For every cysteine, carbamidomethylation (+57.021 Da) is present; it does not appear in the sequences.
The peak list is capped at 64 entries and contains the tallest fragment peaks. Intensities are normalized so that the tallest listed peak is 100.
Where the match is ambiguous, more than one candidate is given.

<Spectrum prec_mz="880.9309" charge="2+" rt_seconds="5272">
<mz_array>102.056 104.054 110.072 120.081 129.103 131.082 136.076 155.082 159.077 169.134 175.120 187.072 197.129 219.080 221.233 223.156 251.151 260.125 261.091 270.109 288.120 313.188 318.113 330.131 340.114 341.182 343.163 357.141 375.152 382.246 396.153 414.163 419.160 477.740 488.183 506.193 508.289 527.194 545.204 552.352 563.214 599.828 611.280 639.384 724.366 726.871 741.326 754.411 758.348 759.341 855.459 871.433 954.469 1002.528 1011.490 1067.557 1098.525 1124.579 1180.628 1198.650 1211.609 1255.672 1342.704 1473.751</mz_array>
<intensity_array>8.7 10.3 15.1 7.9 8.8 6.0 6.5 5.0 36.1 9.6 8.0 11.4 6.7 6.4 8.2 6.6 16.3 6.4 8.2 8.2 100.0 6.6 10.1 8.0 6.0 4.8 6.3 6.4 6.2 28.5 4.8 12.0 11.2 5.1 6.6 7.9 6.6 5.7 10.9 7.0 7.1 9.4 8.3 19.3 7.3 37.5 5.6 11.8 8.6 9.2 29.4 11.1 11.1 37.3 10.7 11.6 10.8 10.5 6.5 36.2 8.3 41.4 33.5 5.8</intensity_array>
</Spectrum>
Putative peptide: TGEMSGPVFTDSGIHII
How sure: confident
Elemental formula: C77H121N19O26S
Explained intensity: 71%
Marked peaks: y(3) +HII 382.246, y(5) +GI 552.352, y(6) +S 639.384, y(7) +D 754.411, y(8) +T 855.459, y(9) +F 1002.528, y(11) +PV 1198.650, y(11)^2+ 599.828, y(12) +G 1255.672, y(13) +S 1342.704, y(14) +M 1473.751, b(2) +TG 159.077, b(3) +E 288.120, b(4) +M 419.160, b(5) +S 506.193, b(6) +G 563.214, b(8) +PV 759.341, b(3)-H2O 270.109, b(5)-H2O 488.183, b(6)-H2O 545.204, b(8)-H2O 741.326, a(2) 131.082, a(3) 260.125, int(GP) 155.082, int(PV-CO) 169.134, int(GE) 187.072, int(PV) 197.129, int(MS) 219.080, int(IH-CO) 223.156, int(IH) 251.151, int(EM) 261.091, int(GEM) 318.113, int(SGPV) 341.182, imm. E 102.056, imm. M 104.054, imm. H 110.072, imm. F 120.081

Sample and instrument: Organism of origin: Homo sapiens. The sample: material: bladder tissue; method: LC-MS/MS, Q Exactive HF. MS/MS fragmentation: HCD.